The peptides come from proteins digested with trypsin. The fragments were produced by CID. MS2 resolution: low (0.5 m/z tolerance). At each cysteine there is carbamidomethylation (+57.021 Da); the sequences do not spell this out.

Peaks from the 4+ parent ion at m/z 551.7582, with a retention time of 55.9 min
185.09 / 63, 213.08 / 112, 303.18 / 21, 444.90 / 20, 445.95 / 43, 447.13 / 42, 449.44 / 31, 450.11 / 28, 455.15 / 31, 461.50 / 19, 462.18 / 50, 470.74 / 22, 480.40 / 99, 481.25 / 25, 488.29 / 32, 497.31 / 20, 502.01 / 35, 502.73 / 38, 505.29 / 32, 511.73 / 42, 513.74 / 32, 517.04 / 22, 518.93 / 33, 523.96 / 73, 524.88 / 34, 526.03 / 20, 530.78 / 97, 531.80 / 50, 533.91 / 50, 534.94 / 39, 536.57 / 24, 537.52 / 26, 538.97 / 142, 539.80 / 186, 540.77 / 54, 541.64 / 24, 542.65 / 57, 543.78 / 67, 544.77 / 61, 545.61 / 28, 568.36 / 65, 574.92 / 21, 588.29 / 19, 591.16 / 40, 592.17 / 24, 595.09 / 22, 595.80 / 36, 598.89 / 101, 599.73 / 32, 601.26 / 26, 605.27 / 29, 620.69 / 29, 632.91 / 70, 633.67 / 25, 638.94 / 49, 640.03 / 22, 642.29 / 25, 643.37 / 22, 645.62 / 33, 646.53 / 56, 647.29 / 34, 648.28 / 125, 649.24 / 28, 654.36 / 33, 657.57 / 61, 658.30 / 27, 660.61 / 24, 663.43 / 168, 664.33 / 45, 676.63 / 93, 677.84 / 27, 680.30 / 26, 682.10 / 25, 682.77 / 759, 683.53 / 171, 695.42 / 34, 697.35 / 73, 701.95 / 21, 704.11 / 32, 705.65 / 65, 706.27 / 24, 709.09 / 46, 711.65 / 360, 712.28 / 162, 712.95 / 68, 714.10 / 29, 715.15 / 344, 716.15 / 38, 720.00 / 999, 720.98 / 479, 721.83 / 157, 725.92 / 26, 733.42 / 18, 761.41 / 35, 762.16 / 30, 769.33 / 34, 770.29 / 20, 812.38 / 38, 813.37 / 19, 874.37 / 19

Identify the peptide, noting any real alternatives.
1. ASGEHVTEEEIESLMKDGDK (high, 99%)

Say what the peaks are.
682.77 [y18 3+], 711.65 [y19 3+]

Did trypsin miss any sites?
1, namely after K16.

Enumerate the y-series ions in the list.
y18 and y19.